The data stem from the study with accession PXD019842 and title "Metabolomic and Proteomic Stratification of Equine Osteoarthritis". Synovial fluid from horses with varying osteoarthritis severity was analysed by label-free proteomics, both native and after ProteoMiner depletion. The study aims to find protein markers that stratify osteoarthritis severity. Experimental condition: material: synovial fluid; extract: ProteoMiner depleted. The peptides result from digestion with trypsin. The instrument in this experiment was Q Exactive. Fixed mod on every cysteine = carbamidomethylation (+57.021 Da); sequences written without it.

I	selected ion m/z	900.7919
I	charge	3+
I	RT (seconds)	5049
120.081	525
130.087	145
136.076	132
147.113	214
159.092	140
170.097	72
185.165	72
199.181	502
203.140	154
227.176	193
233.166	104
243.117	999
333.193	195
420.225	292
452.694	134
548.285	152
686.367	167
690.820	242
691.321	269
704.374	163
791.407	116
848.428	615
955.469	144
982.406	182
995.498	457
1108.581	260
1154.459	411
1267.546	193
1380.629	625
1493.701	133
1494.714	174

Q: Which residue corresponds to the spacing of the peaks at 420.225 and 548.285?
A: A difference of 128.060 is observed; it matches glutamine (Q), residue mass 128.059.

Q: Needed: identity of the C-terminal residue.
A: Lysine, written K.

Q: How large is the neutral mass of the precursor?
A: First m/z − 1.00728, then × 3: 2699.354 Da.

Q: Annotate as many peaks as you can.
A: 147.113 y1 | 333.193 y2 | 420.225 y3 | 548.285 y4 | 704.374 y6 | 791.407 y7 | 848.428 y8 | 995.498 y9 | 1108.581 y10 | 227.176 b2 | 686.367 b6 | 955.469 b9 | 1380.629 b12 | 690.820 b12(2+) | 1493.701 b13 | 130.087 y1-NH3 | 199.181 a2 | 120.081 F immonium | 136.076 Y immonium | 159.092 W immonium | 691.321 b12(2+) iso1 | 1494.714 b13 iso1

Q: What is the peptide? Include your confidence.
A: ILGDMRPGDYFDLVLFGSGVQSWK [very strong]

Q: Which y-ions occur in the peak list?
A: y1, y2, y3, y4, y6, y7, y8, y9 and y10.

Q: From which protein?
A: Inter-alpha-trypsin inhibitor heavy chain H1 (ITIH1, A0A9L0S1S1), residues 317 to 340.

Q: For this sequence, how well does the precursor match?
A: The error is +4.5 ppm, given a calculated m/z of 900.7879.